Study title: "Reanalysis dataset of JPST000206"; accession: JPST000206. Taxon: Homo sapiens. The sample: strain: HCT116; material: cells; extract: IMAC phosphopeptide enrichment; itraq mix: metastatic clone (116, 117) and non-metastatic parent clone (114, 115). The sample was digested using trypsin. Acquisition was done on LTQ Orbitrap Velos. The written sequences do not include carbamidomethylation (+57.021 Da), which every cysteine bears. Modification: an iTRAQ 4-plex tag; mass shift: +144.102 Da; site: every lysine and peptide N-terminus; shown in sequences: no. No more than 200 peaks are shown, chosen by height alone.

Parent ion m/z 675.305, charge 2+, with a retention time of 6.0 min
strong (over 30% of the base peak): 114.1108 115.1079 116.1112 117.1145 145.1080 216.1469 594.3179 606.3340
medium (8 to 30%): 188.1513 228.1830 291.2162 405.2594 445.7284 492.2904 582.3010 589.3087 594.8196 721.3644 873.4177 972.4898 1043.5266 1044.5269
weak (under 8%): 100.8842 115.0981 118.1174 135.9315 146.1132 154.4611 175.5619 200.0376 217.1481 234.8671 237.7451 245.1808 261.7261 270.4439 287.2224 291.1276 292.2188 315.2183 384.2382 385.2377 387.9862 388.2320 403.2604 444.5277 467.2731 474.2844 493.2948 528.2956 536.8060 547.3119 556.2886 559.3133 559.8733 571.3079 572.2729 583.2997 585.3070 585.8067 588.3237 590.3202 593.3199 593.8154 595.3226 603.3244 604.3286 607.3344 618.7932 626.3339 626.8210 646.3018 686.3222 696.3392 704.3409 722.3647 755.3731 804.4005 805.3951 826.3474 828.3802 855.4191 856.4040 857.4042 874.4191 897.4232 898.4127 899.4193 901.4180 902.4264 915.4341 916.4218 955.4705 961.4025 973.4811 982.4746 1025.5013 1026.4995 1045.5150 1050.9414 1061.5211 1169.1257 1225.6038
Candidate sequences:
* AVS[+79.9663]M[+15.9949]DNSNK (99%)
Monoisotopic mass: 1348.5938 Da | Share of listed intensity explained: 64% | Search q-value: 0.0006 | Taxon: Homo sapiens | Observed mass: 1348.595 Da | Order not fixed by the main ion series: S3-M4
Assigned peaks: 291.2162 (y1); 405.2594 (y2); 492.2904 (y3); 606.3340 (y4); 721.3644 (y5); 216.1469 (b1); 315.2183 (b2); 388.2320 (y2-17); 474.2844 (y3-18); 588.3237 (y4-18); 589.3087 (y4-17); 704.3409 (y5-17); 804.4005 (y6-64); 384.2382 (b3-98); 646.3018 (b5-98); 188.1513 (a1); 287.2224 (a2); 114.1108 (reporter); 115.1079 (reporter); 116.1112 (reporter); 117.1145 (reporter); 118.1174 (reporter+i); 217.1481 (b1+i); 292.2188 (y1+i); 385.2377 (b3-98+i); 493.2948 (y3+i); 607.3344 (y4+i); 722.3647 (y5+i)